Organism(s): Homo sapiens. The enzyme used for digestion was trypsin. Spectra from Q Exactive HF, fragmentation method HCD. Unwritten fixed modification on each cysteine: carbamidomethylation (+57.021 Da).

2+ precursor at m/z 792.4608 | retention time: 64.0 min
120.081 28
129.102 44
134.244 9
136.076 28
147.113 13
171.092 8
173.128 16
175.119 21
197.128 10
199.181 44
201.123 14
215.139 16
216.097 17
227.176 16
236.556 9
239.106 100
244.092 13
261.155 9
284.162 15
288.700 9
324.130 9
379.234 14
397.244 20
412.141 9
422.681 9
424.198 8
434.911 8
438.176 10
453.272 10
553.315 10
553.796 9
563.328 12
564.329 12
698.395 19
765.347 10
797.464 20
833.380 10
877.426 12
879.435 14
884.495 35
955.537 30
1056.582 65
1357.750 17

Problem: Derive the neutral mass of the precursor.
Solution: Applying (m/z − 1.00728) × 2 yields 1582.907 Da.

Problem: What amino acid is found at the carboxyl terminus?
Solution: The residue is arginine (R).

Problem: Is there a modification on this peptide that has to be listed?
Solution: Nope.

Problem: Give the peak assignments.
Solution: 175.119: y1+ +R | 698.395: y6+ | 797.464: y7+ +V | 884.495: y8+ +S | 955.537: y9+ +A | 1056.582: y10+ +T | 1357.750: y13+ +STI | 227.176: b2+ +LI | 553.315: y5-NH3+ | 397.244: b4-H2O+ | 199.181: a2+

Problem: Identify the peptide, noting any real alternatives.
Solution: {"LISTITASVQNPALR": "confident, 99%"}